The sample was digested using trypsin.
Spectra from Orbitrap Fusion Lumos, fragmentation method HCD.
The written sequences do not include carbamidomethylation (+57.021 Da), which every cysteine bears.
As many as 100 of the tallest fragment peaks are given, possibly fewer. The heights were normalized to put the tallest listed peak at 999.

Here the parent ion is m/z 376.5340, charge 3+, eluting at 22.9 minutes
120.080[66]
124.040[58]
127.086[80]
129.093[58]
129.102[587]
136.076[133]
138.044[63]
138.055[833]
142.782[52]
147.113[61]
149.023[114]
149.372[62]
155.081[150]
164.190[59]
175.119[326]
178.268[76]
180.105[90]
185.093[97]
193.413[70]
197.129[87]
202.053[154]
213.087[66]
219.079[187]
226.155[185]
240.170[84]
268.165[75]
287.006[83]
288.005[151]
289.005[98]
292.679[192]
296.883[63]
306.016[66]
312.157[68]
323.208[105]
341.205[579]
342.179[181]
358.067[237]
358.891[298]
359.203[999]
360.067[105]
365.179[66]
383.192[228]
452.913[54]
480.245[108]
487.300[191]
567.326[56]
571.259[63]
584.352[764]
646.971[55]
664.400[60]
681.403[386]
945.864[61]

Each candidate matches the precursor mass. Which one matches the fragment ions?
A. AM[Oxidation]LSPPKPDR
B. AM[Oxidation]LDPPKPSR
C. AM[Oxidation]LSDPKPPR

Which one? B, AM[Oxidation]LDPPKPSR.

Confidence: 0.99
Fragment annotation: 175.12 -> y1, 359.20 -> y3, 180.11 -> y3++, 487.30 -> y4, 584.35 -> y5, 292.68 -> y5++, 681.40 -> y6, 341.21 -> y6++, 219.08 -> b2, 342.18 -> y3-NH3, 567.33 -> y5-NH3, 155.08 -> b2-CH4SO, 268.17 -> b3-CH4SO, 383.19 -> b4-CH4SO, 480.25 -> b5-CH4SO, 185.09 -> int. PS, 213.09 -> int. DP, 226.16 -> int. PK, 323.21 -> int. PPK